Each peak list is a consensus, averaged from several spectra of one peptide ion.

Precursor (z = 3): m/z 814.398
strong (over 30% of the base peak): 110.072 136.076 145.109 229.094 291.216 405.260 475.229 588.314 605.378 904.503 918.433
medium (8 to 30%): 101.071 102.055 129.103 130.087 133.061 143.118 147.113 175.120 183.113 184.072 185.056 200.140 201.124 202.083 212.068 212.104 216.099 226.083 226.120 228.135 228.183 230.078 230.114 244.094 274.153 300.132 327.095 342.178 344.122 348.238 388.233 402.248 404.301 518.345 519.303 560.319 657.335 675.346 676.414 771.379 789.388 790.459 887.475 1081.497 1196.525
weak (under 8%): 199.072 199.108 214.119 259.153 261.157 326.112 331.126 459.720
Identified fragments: 291.22 is y1 +K[+144.1021] | 405.26 is y2 +N | 518.35 is y3 +I | 605.38 is y4 +S | 676.41 is y5 +A | 790.46 is y6 +N | 904.50 is y7 +N | 274.15 is b1 +[+144.1021]-E | 475.23 is b3 +SN | 588.31 is b4 +I | 675.35 is b5 +S | 789.39 is b6 +N | 918.43 is b7 +E | 1081.50 is b8 +Y | 1196.53 is b9 +D | 388.23 is y2-NH3 | 887.48 is y7-NH3 | 657.34 is b5-H2O | 771.38 is b6-H2O | 560.32 is a4 | 183.11 is int(IS-H2O) | 184.07 is int(SN-H2O) | 200.14 is int(NI-CO) | 201.12 is int(IS) | 202.08 is int(SN) | 216.10 is int(NE-CO) | 226.08 is int(NE-H2O) | 228.14 is int(NI) | 229.09 is int(NN) | 230.08 is int(DN) | 244.09 is int(NE) | 300.13 is int(NNA) | 331.13 is int(SNE) | 342.18 is int(NNI) | 344.12 is int(DNN) | 102.06 is immonium E | 136.08 is immonium Y | 145.11 is whole tag
Best candidate: [+144.1021]-ESNISNEYDNNINNASINK[+144.1021], firm
Modified residues: an iTRAQ 4-plex tag on the N-terminus and an iTRAQ 4-plex tag on K19
Bonds covered: 15 of 18
Order not shown by the fragments: S2-N3, N10-I12

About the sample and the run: Derived from Plasmodium falciparum. Frag. method: HCD.